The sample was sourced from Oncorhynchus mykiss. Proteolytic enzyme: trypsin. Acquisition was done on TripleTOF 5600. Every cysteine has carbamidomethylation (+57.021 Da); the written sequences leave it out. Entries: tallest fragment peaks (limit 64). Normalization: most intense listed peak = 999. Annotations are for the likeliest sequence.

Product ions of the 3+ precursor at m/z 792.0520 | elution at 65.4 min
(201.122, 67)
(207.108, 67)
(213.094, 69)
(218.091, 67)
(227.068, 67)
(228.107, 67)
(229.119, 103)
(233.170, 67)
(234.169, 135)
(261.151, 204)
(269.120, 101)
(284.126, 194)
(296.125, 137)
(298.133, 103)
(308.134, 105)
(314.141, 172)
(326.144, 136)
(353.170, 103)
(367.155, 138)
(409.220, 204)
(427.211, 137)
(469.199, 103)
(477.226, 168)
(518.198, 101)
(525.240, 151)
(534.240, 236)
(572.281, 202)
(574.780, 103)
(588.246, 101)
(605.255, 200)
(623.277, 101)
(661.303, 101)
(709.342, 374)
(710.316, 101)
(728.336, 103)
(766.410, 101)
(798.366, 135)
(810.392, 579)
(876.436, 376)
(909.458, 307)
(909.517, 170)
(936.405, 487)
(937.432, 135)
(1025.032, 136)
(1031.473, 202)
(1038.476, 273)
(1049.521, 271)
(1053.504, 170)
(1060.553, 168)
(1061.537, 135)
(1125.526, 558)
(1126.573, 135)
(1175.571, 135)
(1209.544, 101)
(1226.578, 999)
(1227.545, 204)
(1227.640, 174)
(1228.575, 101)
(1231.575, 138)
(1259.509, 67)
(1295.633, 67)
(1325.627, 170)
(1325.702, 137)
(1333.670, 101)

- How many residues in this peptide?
  The peptide is 23 residues long.

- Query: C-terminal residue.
  R, that is, arginine.

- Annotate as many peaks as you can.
  409.220 y3, 572.281 y4, 709.342 y5, 810.392 y6, 909.458 y7, 1125.526 y9, 1226.578 y10, 1325.627 y11, 876.436 y15++, 1053.504 y19++, 269.120 b4, 326.144 b5, 623.277 b8, 936.405 b11, 1209.544 y10-NH3, 308.134 b5-H2O, 534.240 b7-H2O, 1031.473 b12-H2O, 1231.575 b14-H2O, 201.122 VT internal, 229.119 DL internal, 284.126 GPE internal

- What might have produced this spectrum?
  GPGGGPEAPTDLVTSEVTHYSFR (firm)

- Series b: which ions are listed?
  b4, b5, b8 and b11.

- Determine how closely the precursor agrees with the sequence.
  Theoretical m/z = 792.0485, thus error = +4.4 ppm.